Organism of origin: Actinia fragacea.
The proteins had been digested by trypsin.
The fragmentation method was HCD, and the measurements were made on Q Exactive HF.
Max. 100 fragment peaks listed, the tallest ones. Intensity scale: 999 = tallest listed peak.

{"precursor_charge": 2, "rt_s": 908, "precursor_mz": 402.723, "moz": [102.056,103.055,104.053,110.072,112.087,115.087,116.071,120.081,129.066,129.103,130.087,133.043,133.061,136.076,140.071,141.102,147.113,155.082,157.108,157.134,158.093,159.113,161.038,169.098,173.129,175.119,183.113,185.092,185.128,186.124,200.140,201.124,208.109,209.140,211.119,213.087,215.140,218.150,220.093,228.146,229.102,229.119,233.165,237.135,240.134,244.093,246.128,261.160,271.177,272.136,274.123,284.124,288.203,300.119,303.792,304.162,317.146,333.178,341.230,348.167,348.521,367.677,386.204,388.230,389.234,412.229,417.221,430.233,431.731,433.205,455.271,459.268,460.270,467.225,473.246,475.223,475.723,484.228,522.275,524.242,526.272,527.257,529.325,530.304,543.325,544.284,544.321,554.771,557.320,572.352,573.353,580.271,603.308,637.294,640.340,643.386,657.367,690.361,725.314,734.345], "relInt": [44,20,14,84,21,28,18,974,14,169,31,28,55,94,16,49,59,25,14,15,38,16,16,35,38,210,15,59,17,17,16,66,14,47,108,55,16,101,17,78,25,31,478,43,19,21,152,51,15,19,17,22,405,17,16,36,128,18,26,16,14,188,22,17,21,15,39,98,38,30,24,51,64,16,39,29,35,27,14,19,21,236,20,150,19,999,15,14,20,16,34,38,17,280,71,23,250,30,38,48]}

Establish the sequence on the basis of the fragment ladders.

Precursor m/z 402.723 at 2+ works out to 803.431 Da neutral mass.

y ions in order from the C-terminus, measured from water plus a proton (19.018):
y1 133.061: +114.043 = N
y2 220.093: +87.032 = S
y3 317.146: +97.053 = P
y4 473.246: +156.100 = R
y5 544.284: +71.038 = A
y6 657.367: +113.083 = L/I
Last y -> MH+ (whole peptide): 147.07 = F

Peptide match FIARPSN; calc. mass 803.429 Da. The steps do not tell L from I, so the letters chosen there are not shown by the ladders.

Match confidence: near certain, 99%
What each peak is: 133.061 [y1]; 220.093 [y2]; 317.146 [y3]; 473.246 [y4]; 544.284 [y5]; 657.367 [y6]; 261.160 [b2]; 300.119 [y3-NH3]; 526.272 [y5-H2O]; 527.257 [y5-NH3]; 640.340 [y6-NH3]; 233.165 [a2]; 157.134 [internal IA-CO]; 185.092 [internal PS]; 185.128 [internal IA]; 228.146 [internal AR]; 341.230 [internal IAR]; 412.229 [internal ARPS]; 112.087 [immonium R-NH3]; 120.081 [immonium F]